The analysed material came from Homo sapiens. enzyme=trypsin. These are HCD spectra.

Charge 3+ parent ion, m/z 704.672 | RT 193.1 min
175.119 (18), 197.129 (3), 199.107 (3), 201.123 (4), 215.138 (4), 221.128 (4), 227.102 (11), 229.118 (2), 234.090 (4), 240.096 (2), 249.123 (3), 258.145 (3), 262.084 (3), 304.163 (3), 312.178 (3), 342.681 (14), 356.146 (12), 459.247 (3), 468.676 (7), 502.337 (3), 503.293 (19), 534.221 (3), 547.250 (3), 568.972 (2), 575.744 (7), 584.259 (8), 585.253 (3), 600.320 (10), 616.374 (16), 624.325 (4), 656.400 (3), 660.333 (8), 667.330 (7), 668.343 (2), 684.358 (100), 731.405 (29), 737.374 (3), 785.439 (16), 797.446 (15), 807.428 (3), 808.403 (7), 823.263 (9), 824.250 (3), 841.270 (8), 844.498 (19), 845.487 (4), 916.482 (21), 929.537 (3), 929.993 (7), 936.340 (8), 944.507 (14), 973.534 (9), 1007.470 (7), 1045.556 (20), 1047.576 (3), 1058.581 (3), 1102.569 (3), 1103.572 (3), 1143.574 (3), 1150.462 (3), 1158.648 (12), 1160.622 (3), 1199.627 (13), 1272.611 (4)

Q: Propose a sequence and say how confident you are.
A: C[+57.0215]TSDM[+15.9949]ETILTFIPQFHR
Assignment confidence: almost certain

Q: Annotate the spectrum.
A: y5 (684.358) | y8 (1045.556) | y1 (175.119) | y6 (797.446) | y7 (944.507) | y5++ (342.681) | y9 (1158.648) | b7-H2O (823.263) | b7 (841.270) | b8-H2O (936.340) | y5-NH3 (667.330) | a2 (234.090) | TI internal (215.138) | TF-CO internal (221.128) | TI-H2O internal (197.129) | b10-H2O (1150.462) | TF internal (249.123) | y3 (459.247) | b2 (262.084) | y2 (312.178)